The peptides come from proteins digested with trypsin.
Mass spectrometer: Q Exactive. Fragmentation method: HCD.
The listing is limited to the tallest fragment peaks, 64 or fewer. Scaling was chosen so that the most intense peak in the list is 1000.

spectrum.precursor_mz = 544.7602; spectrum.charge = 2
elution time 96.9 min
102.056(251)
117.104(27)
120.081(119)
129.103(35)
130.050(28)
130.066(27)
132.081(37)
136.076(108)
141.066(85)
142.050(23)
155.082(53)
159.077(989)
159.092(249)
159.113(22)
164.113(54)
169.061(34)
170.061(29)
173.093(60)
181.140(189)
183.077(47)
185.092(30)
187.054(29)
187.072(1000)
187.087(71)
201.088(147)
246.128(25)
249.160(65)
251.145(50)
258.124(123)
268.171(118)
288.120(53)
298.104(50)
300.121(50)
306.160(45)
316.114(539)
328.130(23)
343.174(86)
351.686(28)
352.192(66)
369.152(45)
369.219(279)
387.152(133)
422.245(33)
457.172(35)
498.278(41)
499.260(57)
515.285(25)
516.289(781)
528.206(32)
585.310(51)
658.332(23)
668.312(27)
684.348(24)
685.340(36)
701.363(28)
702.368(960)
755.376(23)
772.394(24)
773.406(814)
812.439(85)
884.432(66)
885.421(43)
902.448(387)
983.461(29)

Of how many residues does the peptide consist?
9 amino acid residues.

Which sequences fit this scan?
DAEAWFTSR[+6.0201] [very strong, 99%]

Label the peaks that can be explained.
102.06 is immonium E; 120.08 is immonium F; 159.08 is a2; 159.09 is immonium W; 164.11 is y1-NH3; 169.06 is b2-H2O; 173.09 is internal-AE-CO; 181.14 is y1; 183.08 is internal-AE-H2O; 187.07 is b2; 201.09 is internal-AE; 251.15 is y2-NH3; 258.12 is internal-AW; 268.17 is y2; 288.12 is a3; 298.10 is b3-H2O; 316.11 is b3; 343.17 is y5-NH3^2; 351.69 is y5^2; 352.19 is y3-NH3; 369.22 is y3; 387.15 is b4; 498.28 is y4-H2O; 499.26 is y4-NH3; 516.29 is y4; 685.34 is y5-NH3; 702.37 is y5; 773.41 is y6; 884.43 is y7-H2O; 885.42 is y7-NH3; 902.45 is y7

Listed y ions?
y1, y2, y3, y4, y5, y6 and y7.

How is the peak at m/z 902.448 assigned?
Ion y7 is the peak at m/z 902.448: the last 7 residues (EAWFTSR), charge 1+.